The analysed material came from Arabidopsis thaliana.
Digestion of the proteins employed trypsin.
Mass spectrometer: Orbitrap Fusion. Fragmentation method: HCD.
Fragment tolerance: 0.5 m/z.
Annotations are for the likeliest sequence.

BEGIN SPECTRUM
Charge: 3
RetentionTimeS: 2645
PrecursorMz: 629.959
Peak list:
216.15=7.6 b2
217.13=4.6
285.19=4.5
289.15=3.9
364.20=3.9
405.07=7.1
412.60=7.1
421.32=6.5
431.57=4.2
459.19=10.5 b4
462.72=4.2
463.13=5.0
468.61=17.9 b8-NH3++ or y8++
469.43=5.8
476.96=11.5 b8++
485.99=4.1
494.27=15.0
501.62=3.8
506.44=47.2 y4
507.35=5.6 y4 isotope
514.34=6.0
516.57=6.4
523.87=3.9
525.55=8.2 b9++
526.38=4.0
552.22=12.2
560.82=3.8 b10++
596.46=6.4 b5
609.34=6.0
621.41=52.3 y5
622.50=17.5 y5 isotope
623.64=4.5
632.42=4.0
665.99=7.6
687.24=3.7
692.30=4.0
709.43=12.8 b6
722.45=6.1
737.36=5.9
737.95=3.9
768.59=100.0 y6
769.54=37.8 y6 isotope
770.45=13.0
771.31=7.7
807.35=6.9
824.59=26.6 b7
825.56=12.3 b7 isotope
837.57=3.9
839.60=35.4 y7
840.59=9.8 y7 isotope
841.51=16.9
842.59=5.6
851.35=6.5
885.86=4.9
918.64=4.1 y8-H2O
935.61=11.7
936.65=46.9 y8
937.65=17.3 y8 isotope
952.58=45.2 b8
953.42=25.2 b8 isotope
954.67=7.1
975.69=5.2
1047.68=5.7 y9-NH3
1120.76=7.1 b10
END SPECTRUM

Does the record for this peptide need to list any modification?
No, none.

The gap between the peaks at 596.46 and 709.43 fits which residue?
Gap: 112.97 | Match: leucine or isoleucine (L/I) | Residue mass: 113.08

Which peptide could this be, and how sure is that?
TNDQHLDQPAFDTVMR
Reliability: 99%
Also possible: nothing close

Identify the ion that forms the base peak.
At m/z 768.59 the ion is y6, which denotes the last 6 residues (FDTVMR), charge 1+.

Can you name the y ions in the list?
y4, y5, y6, y7 and y8.

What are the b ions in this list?
b2, b4, b5, b6, b7, b8, b9 and b10.